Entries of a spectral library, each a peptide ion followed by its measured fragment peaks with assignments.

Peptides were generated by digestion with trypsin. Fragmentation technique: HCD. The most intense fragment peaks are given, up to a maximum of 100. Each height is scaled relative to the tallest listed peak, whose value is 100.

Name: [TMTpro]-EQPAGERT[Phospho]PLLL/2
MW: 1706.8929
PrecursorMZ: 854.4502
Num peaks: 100
110.071 2
175.118 2
183.148 2 int PL-CO
211.143 3 int PL
230.169 8
305.212 6 intact tag
323.223 2
324.226 2 int PLL
388.286 2
406.260 2 a1
418.296 2
434.254 14 b1
451.317 12
455.320 2 y4
465.215 2
522.789 1
532.338 1
534.318 3 a2
536.785 5 b7++
538.349 7
545.792 3
548.370 3
550.385 2
562.313 13 b2
564.307 2
569.300 2
569.792 3
573.312 3
578.304 55 b8-H3PO4++
587.310 3
594.296 2
604.320 2
613.295 4
614.771 1
618.318 1 y5-H2O
625.380 9
626.830 2 b9-H3PO4++
627.293 11 b8++
660.861 1
669.375 7
678.379 3
683.372 6 b10-H3PO4++
692.377 5
694.457 3 y6-H3PO4
718.363 12
725.916 5
730.402 3 b4
732.360 9 b10++
734.921 2
738.463 2
739.914 10 b11-H3PO4++
748.919 16
756.397 6
757.924 2
764.442 2
774.905 4
787.423 2 b5
788.901 8 b11++
796.456 5
797.907 3
805.461 100 precursor-H3PO4++
814.466 45
816.341 5
825.495 3
831.449 3
845.444 5 precursor-H2O++
916.462 5 b6
929.425 4
960.490 2 y8-H2O
994.468 1
997.476 2
998.476 3
1000.484 3
1048.608 9 y10-H3PO4
1058.467 3
1066.617 3
1138.575 2
1146.582 3 y10
1155.599 8 b8-H3PO4
1158.656 1
1159.638 2
1176.664 6 y11-H3PO4
1194.675 2
1257.613 2 y11-NH3
1380.748 3
1435.774 1
1436.771 2
1437.773 3
1448.776 5
1451.787 5
1452.786 10
1453.790 16
1466.788 1
1469.796 1
1470.796 3
1471.801 5
1483.791 2
1550.762 1
1551.766 3
1553.767 2
Match confidence: 0.99

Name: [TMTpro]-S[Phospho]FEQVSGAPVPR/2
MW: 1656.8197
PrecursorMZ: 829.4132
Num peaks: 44
175.118 1 y1
230.169 2
248.192 2
255.144 4 y2-NH3
272.170 3 y2
305.213 2 intact tag
374.234 4
451.317 1
468.290 3 y4
521.302 1 b2-H3PO4
596.349 2 y6
645.422 3
650.344 2 b3-H3PO4
683.380 3 y7
771.419 6
778.401 2 b4-H3PO4
780.425 100 precursor-H3PO4++
782.447 2 y8
789.430 29
820.407 1 precursor-H2O++
877.468 2 b5-H3PO4
910.506 4 y9
1021.528 2 b7-H3PO4
1039.546 2 y10
1092.558 4 b8-H3PO4
1186.615 5 y11
1255.635 3
1288.677 1 b10-H3PO4
1312.656 5
1330.679 2
1384.695 1
1385.701 1
1386.702 2
1387.702 2
1398.705 5
1401.715 5
1402.715 10
1403.719 13
1404.723 14
1420.727 2
1421.729 2
1422.733 2
1431.714 1
1433.720 1
Match confidence: 0.99